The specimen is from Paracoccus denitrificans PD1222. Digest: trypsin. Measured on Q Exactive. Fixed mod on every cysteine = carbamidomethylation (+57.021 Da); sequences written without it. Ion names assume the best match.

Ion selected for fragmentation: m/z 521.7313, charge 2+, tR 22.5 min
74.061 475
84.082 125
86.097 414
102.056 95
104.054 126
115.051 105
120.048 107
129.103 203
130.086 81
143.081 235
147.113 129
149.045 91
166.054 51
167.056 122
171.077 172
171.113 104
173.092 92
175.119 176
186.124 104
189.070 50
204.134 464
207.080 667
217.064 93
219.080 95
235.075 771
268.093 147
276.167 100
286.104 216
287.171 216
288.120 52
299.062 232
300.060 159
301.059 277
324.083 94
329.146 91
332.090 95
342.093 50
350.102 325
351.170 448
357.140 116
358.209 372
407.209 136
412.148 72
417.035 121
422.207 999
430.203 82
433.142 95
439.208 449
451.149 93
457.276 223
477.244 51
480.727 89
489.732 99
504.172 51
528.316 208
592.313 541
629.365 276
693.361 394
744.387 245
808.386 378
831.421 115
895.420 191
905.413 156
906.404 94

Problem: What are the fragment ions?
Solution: immonium T at 74.06, immonium K-NH3 at 84.08, immonium M at 104.05, a(1) at 120.05, y(1)-H2O at 129.10, y(1)-NH3 at 130.09, y(1) at 147.11, b(2)-CH4SO at 171.08, int(AV) at 171.11, int(TA) at 173.09, y(2)-H2O at 186.12, y(2) at 204.13, a(2) at 207.08, b(2)-H2O at 217.06, int(AM(+15.99)) at 219.08, b(2) at 235.08, b(3)-CH4SO at 286.10, y(3)-CH4SO at 287.17, int(DTA) at 288.12, b(3)-H2O at 332.09, b(3) at 350.10, y(3) at 351.17, y(4)-CH4SO at 358.21, y(4) at 422.21, b(4)-H2O at 433.14, y(9)-H2O²⁺ at 439.21, b(4) at 451.15, y(5)-CH4SO at 457.28, parent-CH4SO²⁺ at 489.73, b(5)-H2O at 504.17, y(6)-CH4SO at 528.32, y(6) at 592.31, y(7)-CH4SO at 629.37, y(7) at 693.36, y(8)-CH4SO at 744.39, y(8) at 808.39, y(9)-CH4SO at 831.42, y(9) at 895.42

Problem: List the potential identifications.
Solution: M(+15.99)SDTAVAM(+15.99)GK [99%]

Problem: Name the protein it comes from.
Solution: Glyceraldehyde-3-phosphate dehydrogenase (Pden_4465, A1BAI5), residues 322 to 331.